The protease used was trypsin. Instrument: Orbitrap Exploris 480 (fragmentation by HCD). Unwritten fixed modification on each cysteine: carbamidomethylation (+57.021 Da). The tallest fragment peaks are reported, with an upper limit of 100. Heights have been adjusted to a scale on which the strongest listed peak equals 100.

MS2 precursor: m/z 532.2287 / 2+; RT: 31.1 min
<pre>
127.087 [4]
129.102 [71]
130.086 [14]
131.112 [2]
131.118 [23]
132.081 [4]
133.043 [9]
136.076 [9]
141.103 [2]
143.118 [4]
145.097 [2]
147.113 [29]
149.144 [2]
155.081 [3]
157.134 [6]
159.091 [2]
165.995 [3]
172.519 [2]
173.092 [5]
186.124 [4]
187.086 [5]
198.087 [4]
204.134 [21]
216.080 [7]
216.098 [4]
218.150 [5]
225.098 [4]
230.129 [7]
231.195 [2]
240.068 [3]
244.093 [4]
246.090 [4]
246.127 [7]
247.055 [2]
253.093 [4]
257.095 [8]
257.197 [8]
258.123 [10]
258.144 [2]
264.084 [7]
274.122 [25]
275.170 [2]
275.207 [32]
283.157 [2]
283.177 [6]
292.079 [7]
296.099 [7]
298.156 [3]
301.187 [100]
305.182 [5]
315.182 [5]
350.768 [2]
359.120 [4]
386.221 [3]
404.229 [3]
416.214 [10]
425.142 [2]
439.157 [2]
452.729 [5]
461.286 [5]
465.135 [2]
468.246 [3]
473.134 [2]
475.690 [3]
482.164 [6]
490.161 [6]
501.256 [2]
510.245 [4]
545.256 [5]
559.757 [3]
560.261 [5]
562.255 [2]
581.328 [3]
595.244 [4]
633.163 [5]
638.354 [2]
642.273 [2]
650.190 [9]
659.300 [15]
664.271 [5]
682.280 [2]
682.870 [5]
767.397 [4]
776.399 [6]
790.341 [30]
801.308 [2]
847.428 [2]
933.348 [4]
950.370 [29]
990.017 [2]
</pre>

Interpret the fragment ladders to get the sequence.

Since the precursor at m/z 532.2287 has charge 2+, its neutral mass is 1062.443 Da.

y series read C-terminus first; origin at water plus a proton (19.018):
y1 147.113: +128.095 = K
y2 204.134: +57.021 = G
y3 301.187: +97.053 = P
y4 416.214: +115.027 = D
y5 545.256: +129.042 = E
y6 659.300: +114.044 = N
y7 790.341: +131.041 = M
y8 950.370: +160.029 = C(+57.02)
Difference between MH+ and the last y ion: 113.08 = L/I

The peptide ICMNEDPGK is the match, with a theoretical mass of 1062.447 Da. Note that the steps do not separate L from I.

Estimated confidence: confident, 99%
Fragment annotation: internal PG-CO at 127.087 | y1-H2O at 129.102 | y1-NH3 at 130.086 | imm C(cam) at 133.043 | y1 at 147.113 | internal PG at 155.081 | y2-H2O at 186.124 | y2 at 204.134 | internal NE-CO at 216.098 | internal NE at 244.093 | internal MN at 246.090 | a2 at 246.127 | internal CM-CO at 264.084 | b2 at 274.122 | y3-H2O at 283.177 | internal CM at 292.079 | y3 at 301.187 | internal NED at 359.120 | y4 at 416.214 | y8^2 at 475.690 | internal MNED at 490.161 | y5 at 545.256 | y6-NH3 at 642.273 | y6 at 659.300 | y7 at 790.341 | y8-NH3 at 933.348 | y8 at 950.370